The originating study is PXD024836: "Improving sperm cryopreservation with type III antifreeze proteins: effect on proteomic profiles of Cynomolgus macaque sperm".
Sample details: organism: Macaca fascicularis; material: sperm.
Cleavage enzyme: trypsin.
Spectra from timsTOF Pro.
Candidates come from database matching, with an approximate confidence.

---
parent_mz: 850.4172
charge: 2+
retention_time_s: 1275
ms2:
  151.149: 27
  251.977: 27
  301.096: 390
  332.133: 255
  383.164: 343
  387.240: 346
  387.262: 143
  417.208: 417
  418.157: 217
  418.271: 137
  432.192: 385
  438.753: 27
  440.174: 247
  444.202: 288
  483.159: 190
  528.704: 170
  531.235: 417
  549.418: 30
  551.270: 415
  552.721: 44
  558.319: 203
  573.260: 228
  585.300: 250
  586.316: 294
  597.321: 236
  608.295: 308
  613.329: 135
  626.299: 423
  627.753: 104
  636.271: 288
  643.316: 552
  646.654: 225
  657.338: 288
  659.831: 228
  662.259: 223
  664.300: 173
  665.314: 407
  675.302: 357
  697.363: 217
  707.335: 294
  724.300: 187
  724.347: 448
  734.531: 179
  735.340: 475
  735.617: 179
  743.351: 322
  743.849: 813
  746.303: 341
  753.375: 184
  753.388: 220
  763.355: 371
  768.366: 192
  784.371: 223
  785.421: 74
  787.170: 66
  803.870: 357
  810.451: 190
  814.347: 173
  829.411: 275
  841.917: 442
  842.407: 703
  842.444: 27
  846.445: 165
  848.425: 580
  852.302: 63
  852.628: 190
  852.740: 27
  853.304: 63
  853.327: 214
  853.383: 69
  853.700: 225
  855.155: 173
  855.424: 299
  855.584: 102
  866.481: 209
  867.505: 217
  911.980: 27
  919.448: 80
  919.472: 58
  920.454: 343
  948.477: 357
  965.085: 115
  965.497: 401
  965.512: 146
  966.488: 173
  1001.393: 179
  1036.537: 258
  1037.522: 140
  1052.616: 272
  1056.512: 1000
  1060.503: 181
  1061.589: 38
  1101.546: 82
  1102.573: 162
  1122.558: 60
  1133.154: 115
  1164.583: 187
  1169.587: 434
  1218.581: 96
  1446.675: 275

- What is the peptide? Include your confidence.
    TINSDIHAIAQC(cam)TQK (99%)

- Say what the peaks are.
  {"b5": 531.235, "y10++": 585.300, "b6-H2O": 626.299, "y5": 664.300, "y6": 735.340, "y13++": 743.351, "b7-H2O": 763.355, "b14-H2O++": 768.366, "p-NH3++": 841.917, "y7": 848.425, "y8": 919.472, "b9-NH3": 948.477, "b9": 965.512, "b10": 1036.537, "y9": 1056.512, "b11": 1164.583, "y10": 1169.587}

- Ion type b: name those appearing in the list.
  b5, b9, b10 and b11.

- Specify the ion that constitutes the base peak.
  m/z 1056.512 is identified as y9, representing the last 9 residues (HAIAQCTQK), charge 1+.

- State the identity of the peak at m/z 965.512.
  The identity of the m/z 965.512 peak is b9: the first 9 residues (TINSDIHAI), charge 1+.